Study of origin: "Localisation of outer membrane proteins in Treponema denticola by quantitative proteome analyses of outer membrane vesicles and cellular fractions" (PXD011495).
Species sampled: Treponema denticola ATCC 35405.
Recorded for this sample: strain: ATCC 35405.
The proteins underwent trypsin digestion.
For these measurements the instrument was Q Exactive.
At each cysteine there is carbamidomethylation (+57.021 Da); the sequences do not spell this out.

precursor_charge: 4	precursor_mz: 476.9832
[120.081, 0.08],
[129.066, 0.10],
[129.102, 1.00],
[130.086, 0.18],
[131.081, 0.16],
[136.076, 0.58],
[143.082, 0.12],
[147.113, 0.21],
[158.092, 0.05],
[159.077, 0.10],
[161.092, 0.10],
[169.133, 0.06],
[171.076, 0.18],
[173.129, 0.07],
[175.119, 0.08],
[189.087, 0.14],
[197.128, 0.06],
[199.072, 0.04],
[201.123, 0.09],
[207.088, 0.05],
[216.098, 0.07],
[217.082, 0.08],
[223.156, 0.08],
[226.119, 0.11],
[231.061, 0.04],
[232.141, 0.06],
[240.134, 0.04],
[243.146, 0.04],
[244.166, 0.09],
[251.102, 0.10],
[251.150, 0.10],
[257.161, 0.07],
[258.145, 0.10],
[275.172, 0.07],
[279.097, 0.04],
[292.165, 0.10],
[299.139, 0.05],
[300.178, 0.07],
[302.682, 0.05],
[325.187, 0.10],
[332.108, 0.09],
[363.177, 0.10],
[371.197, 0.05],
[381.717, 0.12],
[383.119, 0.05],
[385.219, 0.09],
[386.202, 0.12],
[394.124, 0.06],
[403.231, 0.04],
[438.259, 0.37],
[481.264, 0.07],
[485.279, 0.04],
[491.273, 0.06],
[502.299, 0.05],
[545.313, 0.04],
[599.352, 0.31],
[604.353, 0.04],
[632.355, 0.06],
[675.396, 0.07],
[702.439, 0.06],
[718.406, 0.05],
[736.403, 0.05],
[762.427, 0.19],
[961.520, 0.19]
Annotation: 147.113 -> y1, 275.172 -> y2, 403.231 -> y3, 502.299 -> y4, 599.352 -> y5, 300.178 -> y5++, 736.403 -> y6, 961.520 -> y8, 481.264 -> y8++, 545.313 -> y9++, 159.077 -> b2, 129.102 -> y1-H2O, 130.086 -> y1-NH3, 257.161 -> y2-H2O, 258.145 -> y2-NH3, 385.219 -> y3-H2O, 386.202 -> y3-NH3, 485.279 -> y4-NH3, 131.081 -> a2, 325.187 -> int PVQ, 332.108 -> int TDD, 363.177 -> int PQH, 394.124 -> int DDY, 491.273 -> int KPQH, 136.076 -> immonium Y
First choice: ASTDDYYKPQHPVQQK (confidence 99%)
Monoisotopic mass: 1903.9064 Da | Explained intensity: 54% | Backbone bonds with an ion: 9 of 15 | Source protein: Asparaginase (TDE_0198, Q73R93) | Position in protein: 148-163 | Observed mass: 1903.904 Da